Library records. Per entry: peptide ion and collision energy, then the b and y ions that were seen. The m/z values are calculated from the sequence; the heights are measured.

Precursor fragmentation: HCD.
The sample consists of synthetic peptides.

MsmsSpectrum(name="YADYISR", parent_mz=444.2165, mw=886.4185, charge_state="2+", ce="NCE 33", MZ=[175.1190, 235.1077, 327.1663, 350.1347, 362.6848, 375.2350, 538.2984, 653.3253, 724.3624], intensity=[1653, 1448, 269, 49, 15, 10000, 12, 6387, 5625], ion=["y1", "b2", "y5++", "b3", "y6++", "y3", "y4", "y5", "y6"])

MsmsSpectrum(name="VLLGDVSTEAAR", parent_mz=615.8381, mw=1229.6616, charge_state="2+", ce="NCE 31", MZ=[175.1190, 213.1598, 246.1561, 317.1932, 326.2438, 367.1956, 383.2653, 446.2358, 453.2198, 498.2922, 547.2834, 566.3038, 634.3155, 733.3839, 848.4108, 905.4323, 1018.5164, 1131.6005], intensity=[9058, 9482, 166, 714, 385, 78, 140, 519, 138, 856, 703, 428, 6177, 3286, 1428, 10000, 8115, 599], ion=["y1", "b2", "y2", "y3", "b3", "y7++", "b4", "y4", "y9++", "b5", "y5", "y11++", "y6", "y7", "y8", "y9", "y10", "y11"])

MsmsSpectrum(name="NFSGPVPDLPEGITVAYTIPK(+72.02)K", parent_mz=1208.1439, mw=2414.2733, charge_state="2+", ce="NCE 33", MZ=[147.1128, 262.1186, 347.2289, 349.1506, 406.1721, 444.2816, 503.2249, 557.3657, 602.2933, 658.4134, 801.4611, 821.4767, 892.5139, 907.5009, 927.4570, 991.5823, 1092.6299, 1262.7355, 1488.8308, 1601.9149, 1813.9946], intensity=[393, 1973, 1085, 562, 327, 10000, 256, 847, 948, 450, 201, 889, 975, 295, 397, 225, 1133, 323, 1759, 357, 909], ion=["y1", "b2", "y2", "b3", "b4", "y3", "b5", "y4", "b6", "y5", "y14++", "y6", "y7", "y16++", "b9", "y8", "y9", "y11", "y13", "y14", "y16"])

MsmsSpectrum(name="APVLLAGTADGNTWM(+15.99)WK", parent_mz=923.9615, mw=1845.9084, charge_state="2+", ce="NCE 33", MZ=[147.1128, 169.0972, 268.1656, 333.1921, 381.2496, 480.2275, 494.3337, 565.3708, 666.3068, 767.3545, 881.3975, 938.4189, 1053.4458, 1124.4829, 1225.5306, 1282.5521, 1353.5892, 1466.6732], intensity=[3330, 6802, 10000, 1979, 9150, 2067, 3713, 1211, 1044, 745, 493, 1890, 663, 787, 658, 2087, 1472, 500], ion=["y1", "b2", "b3", "y2", "b4", "y3", "b5", "b6", "y4", "y5", "y6", "y7", "y8", "y9", "y10", "y11", "y12", "y13"])